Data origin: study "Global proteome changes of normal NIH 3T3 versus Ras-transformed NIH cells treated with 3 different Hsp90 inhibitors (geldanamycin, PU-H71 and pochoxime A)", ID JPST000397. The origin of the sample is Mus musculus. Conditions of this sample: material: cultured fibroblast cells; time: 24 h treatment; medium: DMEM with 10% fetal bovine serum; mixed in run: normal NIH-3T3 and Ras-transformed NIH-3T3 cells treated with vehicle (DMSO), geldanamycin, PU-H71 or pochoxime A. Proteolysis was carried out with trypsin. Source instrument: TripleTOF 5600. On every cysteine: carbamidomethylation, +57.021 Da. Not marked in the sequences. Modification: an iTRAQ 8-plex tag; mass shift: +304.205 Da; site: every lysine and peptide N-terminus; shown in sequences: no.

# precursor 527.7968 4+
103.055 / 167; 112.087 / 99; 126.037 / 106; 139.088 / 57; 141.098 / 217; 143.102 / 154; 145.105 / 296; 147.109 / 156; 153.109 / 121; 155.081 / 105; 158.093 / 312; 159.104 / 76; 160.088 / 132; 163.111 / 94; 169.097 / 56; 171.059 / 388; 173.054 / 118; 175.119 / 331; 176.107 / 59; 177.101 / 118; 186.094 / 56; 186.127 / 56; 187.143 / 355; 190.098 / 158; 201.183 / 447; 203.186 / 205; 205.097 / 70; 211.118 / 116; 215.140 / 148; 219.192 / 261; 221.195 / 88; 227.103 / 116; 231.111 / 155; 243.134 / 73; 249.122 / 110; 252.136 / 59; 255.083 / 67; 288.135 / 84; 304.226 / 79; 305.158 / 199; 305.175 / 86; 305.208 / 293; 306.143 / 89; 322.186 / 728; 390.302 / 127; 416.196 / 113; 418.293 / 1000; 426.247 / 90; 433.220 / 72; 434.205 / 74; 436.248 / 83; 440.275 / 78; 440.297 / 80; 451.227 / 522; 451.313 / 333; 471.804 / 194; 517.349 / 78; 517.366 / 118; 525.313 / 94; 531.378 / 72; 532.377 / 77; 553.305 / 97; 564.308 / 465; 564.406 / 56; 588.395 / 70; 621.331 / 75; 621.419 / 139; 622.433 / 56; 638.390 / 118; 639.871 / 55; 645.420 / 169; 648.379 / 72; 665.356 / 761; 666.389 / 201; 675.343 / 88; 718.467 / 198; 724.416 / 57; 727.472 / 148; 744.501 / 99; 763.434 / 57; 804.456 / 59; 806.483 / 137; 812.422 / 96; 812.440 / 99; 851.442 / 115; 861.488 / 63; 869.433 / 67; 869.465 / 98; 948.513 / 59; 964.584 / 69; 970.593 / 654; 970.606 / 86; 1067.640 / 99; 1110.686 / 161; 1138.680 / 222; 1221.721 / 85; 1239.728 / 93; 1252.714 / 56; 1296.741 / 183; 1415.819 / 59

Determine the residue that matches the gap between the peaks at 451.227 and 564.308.
The residue matching the gap of 113.081 is leucine or isoleucine (L/I), residue mass 113.084.

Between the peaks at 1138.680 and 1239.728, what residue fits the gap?
The interval measures 101.048 and matches threonine (T), residue mass 101.048.

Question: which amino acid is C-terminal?
R (arginine).

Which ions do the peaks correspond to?
112.087 → immonium R-NH3
158.093 → y1-NH3
169.097 → int PA
175.119 → y1
177.101 → int GF-CO
205.097 → int GF
227.103 → int PE
231.111 → int FT-H2O
243.134 → int LE
249.122 → int FT
305.158 → y2-NH3
305.208 → whole tag
306.143 → int TGF
322.186 → y2
390.302 → a1
418.293 → b1
433.220 → y3-H2O
434.205 → y3-NH3
451.227 → y3
517.366 → b2
525.313 → b7-H2O²⁺
564.308 → y4
588.395 → b3
639.871 → b10-H2O²⁺
665.356 → y5
727.472 → b4-NH3
744.501 → b4
812.422 → y6
851.442 → y7-H2O
869.433 → y7
970.593 → b6
1067.640 → b7
1110.686 → a8
1138.680 → b8
1221.721 → b9-H2O
1239.728 → b9
1296.741 → b10

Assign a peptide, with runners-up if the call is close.
1. LVARPEPATGFTLEFR [99%]

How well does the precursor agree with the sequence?
m/z (calc) = 527.8006; error = -7.2 ppm.